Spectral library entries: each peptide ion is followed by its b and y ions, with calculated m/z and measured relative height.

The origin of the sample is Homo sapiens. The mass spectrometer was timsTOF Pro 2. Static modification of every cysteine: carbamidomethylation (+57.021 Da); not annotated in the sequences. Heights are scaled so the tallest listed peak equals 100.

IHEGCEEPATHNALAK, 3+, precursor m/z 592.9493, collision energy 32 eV
1) 763.849/100% y14^2+
2) 726.288/82% b6
3) 855.330/70% b7
4) 461.759/59% y9^2+
5) 363.647/55% b6^2+
6) 653.373/52% y6
7) 723.807/49% b13^2+
8) 922.510/49% y9
9) 377.714/48% y7^2+
10) 688.288/45% b12^2+
11) 331.234/44% y3
12) 251.150/41% b2
13) 699.328/40% y13^2+
14) 832.378/34% y15^2+
15) 437.214/33% b4
16) 562.737/31% b10^2+
17) 402.271/30% y4
18) 780.349/26% b14^2+
19) 597.245/23% b5
20) 380.193/21% b3
21) 516.314/21% y5
22) 825.458/18% y8
23) 1446.607/18% b13
24) 754.421/17% y7

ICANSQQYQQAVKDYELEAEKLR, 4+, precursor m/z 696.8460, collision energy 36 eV
1) 782.422/100% y13^2+
2) 697.370/67% y11^2+
3) 846.452/67% y14^2+
4) 1056.042/63% y17^2+
5) 616.378/56% y5
6) 1220.609/51% y20^2+
7) 546.234/50% b5
8) 746.904/46% y12^2+
9) 1163.587/46% y19^2+
10) 817.883/45% b14^2+
11) 545.341/44% y4
12) 575.809/44% y9^2+
13) 910.481/43% y15^2+
14) 992.013/43% y16^2+
15) 858.504/41% y7
16) 802.351/39% b7
17) 745.420/38% y6
18) 416.298/36% y3
19) 1120.071/32% y18^2+
20) 459.202/29% b4
21) 1256.127/28% y21^2+
22) 987.547/27% y8
23) 1492.801/27% y12
24) 1265.637/24% y10
25) 674.293/21% b6
26) 1221.532/14% b10
27) 1150.610/12% y9
28) 963.936/12% b16^2+

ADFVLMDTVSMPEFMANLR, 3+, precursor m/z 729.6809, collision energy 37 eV
1) 604.324/100% y5
2) 751.392/88% y6
3) 546.292/72% b5
4) 489.247/60% y8^2+
5) 677.333/51% b6
6) 334.140/49% b3
7) 554.768/41% y9^2+
8) 598.284/41% y10^2+
9) 473.283/39% y4
10) 1079.508/39% b10
11) 1195.560/38% y10
12) 792.360/38% b7
13) 1108.528/36% y9
14) 402.246/35% y3
15) 992.476/33% b9
16) 977.487/32% y8
17) 880.435/27% y7
18) 893.407/24% b8
19) 433.208/21% b4
20) 755.855/5% y13^2+

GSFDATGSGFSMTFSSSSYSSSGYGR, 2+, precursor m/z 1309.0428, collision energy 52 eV
1) 713.321/100% y7
2) 579.241/96% b6
3) 626.289/83% y6
4) 876.385/70% y8
5) 636.262/61% b7
6) 963.417/53% y9
7) 1145.457/52% b12
8) 452.225/51% y4
9) 478.193/44% b5
10) 927.384/38% b10
11) 539.257/32% y5
12) 1246.505/30% b13

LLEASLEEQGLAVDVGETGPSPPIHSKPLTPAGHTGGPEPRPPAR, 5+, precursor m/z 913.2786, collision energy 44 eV
1) 517.281/100% y10^2+
2) 1012.045/99% y20^2+
3) 885.456/85% b8
4) 904.482/69% y18^2+
5) 514.287/53% b5
6) 700.363/49% y14^2+
7) 1277.686/49% y25^2+
8) 693.415/48% y6
9) 855.955/43% y17^2+
10) 799.413/43% y16^2+
11) 748.889/42% y15^2+
12) 1070.536/42% b10
13) 627.371/41% b6
14) 756.414/41% b7
15) 427.255/39% b4
16) 567.804/37% y11^2+
17) 976.532/35% y9
18) 1254.658/35% b12
19) 1013.515/34% b9
20) 1468.753/34% b14
21) 1326.212/33% y26^2+
22) 1353.726/26% b13
23) 1354.723/23% y27^2+
24) 356.218/19% b3
25) 1183.620/7% b11
26) 1646.359/6% b33^2+

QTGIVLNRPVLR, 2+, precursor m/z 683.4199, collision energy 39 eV
1) 484.324/100% y4
2) 966.621/97% y8
3) 612.372/91% b6
4) 1237.774/83% y11
5) 499.287/82% b5
6) 882.516/75% b8
7) 640.425/72% y5
8) 754.468/68% y6
9) 287.135/66% b3
10) 400.219/63% b4
11) 1191.721/51% b11
12) 867.552/50% y7
13) 1078.637/27% b10

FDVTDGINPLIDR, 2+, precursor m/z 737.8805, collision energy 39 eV
1) 1185.615/100% b11
2) 613.367/64% y5
3) 1113.590/57% y10
4) 1012.542/52% y9
5) 727.410/46% y6
6) 897.515/45% y8
7) 840.494/29% y7